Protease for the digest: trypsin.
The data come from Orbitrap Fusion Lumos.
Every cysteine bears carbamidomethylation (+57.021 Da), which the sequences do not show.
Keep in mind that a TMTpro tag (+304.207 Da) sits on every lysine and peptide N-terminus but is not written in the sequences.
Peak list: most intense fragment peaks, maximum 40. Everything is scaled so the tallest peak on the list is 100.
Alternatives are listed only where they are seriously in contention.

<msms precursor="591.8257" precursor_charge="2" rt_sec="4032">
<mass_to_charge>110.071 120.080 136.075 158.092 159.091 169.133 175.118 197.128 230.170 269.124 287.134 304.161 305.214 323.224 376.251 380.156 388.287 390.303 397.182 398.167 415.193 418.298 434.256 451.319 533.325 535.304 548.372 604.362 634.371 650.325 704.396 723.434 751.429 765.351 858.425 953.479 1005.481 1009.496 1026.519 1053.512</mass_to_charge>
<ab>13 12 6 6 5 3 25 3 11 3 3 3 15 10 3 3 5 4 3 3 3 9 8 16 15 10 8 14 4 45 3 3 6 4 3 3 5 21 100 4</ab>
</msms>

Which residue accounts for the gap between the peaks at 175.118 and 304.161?
The difference is 129.043, which corresponds to glutamate (E), residue mass 129.043.

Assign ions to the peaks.
m/z 175.118: y1
m/z 304.161: y2
m/z 650.325: y5
m/z 765.351: y6
m/z 418.298: b1
m/z 533.325: b2
m/z 604.362: b3
m/z 751.429: b4
m/z 158.092: y1-17
m/z 287.134: y2-17
m/z 415.193: y3-17
m/z 390.303: a1
m/z 723.434: a4
m/z 120.080: Imm-F
m/z 305.214: whole tag

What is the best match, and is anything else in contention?
1) LDAFQER	99%

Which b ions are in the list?
b1, b2, b3 and b4.

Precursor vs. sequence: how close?
Error in ppm: +0.3 (calculated m/z 591.8255).

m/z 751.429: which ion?
Peak m/z 751.429 -> b4: the first 4 residues (LDAF), charge 1+.

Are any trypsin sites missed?
None present.